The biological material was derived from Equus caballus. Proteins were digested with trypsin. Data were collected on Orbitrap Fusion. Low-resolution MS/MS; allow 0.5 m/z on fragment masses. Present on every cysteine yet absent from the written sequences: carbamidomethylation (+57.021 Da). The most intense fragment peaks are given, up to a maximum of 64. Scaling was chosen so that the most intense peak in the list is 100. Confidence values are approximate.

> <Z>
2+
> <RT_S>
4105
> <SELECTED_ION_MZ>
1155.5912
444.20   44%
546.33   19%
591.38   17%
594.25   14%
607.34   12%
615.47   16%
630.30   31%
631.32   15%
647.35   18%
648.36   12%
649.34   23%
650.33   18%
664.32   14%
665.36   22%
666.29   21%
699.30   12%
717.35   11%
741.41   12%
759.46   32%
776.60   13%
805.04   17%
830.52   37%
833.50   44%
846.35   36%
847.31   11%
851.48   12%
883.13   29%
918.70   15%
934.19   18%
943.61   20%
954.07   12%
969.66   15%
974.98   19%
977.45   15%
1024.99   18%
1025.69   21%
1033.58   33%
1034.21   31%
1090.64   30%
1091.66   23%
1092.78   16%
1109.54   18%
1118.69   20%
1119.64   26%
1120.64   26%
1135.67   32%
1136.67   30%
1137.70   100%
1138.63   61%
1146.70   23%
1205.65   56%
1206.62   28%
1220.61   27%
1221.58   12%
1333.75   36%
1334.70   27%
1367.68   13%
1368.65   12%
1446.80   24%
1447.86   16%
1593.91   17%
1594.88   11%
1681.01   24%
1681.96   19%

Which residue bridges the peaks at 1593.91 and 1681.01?
The separation is 87.10, consistent with serine (S) at residue mass 87.03.

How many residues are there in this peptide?
22 residues.

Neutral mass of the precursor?
2309.168 Da, found by subtracting 1.00728 from the m/z and multiplying the difference by 2.

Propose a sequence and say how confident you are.
(+42.01)-SDQAWSFLKDFLAGGVAAAVSK
Certainty: 99%

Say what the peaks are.
444.20 b(4); 546.33 y(6); 630.30 b(5); 631.32 b(5) iso1; 699.30 b(6)-H2O; 717.35 b(6); 741.41 y(9)-H2O; 759.46 y(9); 776.60 b(13)²⁺; 805.04 b(14)²⁺; 830.52 y(10); 833.50 b(15)²⁺; 846.35 b(7)-H2O; 883.13 b(16)²⁺; 918.70 b(17)²⁺; 934.19 y(18)²⁺; 943.61 y(11); 954.07 b(18)²⁺; 969.66 y(19)²⁺; 977.45 b(8); 1033.58 y(20)²⁺; 1090.64 y(12); 1091.66 y(12) iso1; 1146.70 precursor-H2O²⁺; 1205.65 y(13); 1206.62 y(13) iso1; 1220.61 b(10); 1221.58 b(10) iso1; 1333.75 y(14); 1334.70 y(14) iso1; 1367.68 b(11); 1368.65 b(11) iso1; 1446.80 y(15); 1447.86 y(15) iso1; 1593.91 y(16); 1594.88 y(16) iso1; 1681.01 y(17); 1681.96 y(17) iso1

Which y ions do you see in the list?
y6, y9, y10, y11, y12, y13, y14, y15, y16, y17, y18, y19 and y20.

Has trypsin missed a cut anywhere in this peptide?
The sequence shows 1: after K9.